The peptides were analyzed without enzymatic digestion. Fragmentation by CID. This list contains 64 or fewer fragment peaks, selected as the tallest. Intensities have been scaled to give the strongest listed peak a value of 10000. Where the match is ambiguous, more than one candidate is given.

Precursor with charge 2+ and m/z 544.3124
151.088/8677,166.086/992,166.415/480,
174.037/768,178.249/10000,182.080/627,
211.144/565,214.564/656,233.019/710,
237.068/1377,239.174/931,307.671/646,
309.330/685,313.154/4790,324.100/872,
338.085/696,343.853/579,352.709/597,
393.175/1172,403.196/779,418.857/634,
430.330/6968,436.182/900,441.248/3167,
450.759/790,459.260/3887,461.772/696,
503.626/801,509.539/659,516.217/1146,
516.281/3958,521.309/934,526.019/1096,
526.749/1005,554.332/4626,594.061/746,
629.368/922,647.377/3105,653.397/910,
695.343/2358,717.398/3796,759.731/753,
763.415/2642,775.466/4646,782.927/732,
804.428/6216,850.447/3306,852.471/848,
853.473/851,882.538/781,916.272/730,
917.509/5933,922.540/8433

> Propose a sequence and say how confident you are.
{"AVLSYLKFF": 0.99}

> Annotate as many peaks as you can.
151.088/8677 [?],166.086/992 [y1],166.415/480 [?],
174.037/768 [?],178.249/10000 [?],182.080/627 [?],
211.144/565 [?],214.564/656 [?],233.019/710 [?],
237.068/1377 [?],239.174/931 [?],307.671/646 [?],
309.330/685 [?],313.154/4790 [y2],324.100/872 [?],
338.085/696 [?],343.853/579 [?],352.709/597 [?],
393.175/1172 [?],403.196/779 [?],418.857/634 [?],
430.330/6968 [?],436.182/900 [?],441.248/3167 [y3],
450.759/790 [?],459.260/3887 [y7++],461.772/696 [b8++],
503.626/801 [?],509.539/659 [?],516.217/1146 [?],
516.281/3958 [b5-H2O],521.309/934 [?],526.019/1096 [?],
526.749/1005 [?],554.332/4626 [y4],594.061/746 [?],
629.368/922 [b6-H2O],647.377/3105 [b6],653.397/910 [?],
695.343/2358 [?],717.398/3796 [y5],759.731/753 [?],
763.415/2642 [?],775.466/4646 [b7],782.927/732 [?],
804.428/6216 [y6],850.447/3306 [?],852.471/848 [?],
853.473/851 [?],882.538/781 [?],916.272/730 [?],
917.509/5933 [y7],922.540/8433 [b8]